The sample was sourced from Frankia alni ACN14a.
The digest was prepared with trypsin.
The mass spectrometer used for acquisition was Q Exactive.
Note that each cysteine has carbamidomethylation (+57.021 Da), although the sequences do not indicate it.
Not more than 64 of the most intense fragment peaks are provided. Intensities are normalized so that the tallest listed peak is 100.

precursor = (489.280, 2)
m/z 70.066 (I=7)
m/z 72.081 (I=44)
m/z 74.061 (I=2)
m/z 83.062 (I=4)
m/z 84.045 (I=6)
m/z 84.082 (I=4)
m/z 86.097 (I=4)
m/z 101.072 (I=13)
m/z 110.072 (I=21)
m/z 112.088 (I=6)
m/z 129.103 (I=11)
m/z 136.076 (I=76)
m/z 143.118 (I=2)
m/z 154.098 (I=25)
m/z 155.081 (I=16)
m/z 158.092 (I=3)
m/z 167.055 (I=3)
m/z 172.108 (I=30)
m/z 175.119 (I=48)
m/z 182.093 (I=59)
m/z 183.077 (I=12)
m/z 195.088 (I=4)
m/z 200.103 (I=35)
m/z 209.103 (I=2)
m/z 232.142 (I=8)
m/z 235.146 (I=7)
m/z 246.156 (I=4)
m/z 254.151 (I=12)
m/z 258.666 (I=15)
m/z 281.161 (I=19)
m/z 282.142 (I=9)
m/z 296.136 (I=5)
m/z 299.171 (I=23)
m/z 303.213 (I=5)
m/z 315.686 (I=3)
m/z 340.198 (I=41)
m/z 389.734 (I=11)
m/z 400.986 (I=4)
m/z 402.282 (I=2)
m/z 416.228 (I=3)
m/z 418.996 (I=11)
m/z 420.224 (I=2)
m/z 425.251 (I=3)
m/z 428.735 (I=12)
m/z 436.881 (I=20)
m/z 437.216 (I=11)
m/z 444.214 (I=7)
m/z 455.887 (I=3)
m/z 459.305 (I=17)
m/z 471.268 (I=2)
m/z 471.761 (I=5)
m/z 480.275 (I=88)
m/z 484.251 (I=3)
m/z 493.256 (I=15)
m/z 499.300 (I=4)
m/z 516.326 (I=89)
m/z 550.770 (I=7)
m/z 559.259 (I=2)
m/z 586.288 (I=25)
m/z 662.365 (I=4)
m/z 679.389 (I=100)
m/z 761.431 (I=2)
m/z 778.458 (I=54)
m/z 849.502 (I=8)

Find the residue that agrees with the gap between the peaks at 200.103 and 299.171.
A gap of 99.068 fits valine (V), residue mass 99.068.

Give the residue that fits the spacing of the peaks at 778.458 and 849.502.
The gap comes to 71.044. The residue that fits is alanine (A), residue mass 71.037.

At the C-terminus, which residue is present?
Arginine, R.

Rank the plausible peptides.
QAVYGGVKR (firm)

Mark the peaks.
72.081 (imm V), 84.045 (imm Q-NH3), 84.082 (imm K-NH3), 101.072 (a1), 112.088 (imm R-NH3), 136.076 (imm Y), 158.092 (y1-NH3), 172.108 (a2), 175.119 (y1), 182.093 (b2-H2O), 183.077 (b2-NH3), 200.103 (b2), 258.666 (y5 2+), 281.161 (b3-H2O), 282.142 (b3-NH3), 299.171 (b3), 303.213 (y2), 340.198 (y6 2+), 389.734 (y7 2+), 402.282 (y3), 425.251 (y8 2+), 459.305 (y4), 480.275 (precursor-H2O 2+), 499.300 (y5-NH3), 516.326 (y5), 662.365 (y6-NH3), 679.389 (y6), 761.431 (y7-NH3), 778.458 (y7), 849.502 (y8)

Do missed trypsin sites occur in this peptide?
1 left uncut: after K8.

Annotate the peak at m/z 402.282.
For m/z 402.282, the assignment is y3: the last 3 residues (VKR), charge 1+.

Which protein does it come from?
Type I-E CRISPR-associated protein Cas7/Cse4/CasC (FRAAL0455, Q0RTG8), residues 28 to 36.

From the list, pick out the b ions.
b2 and b3.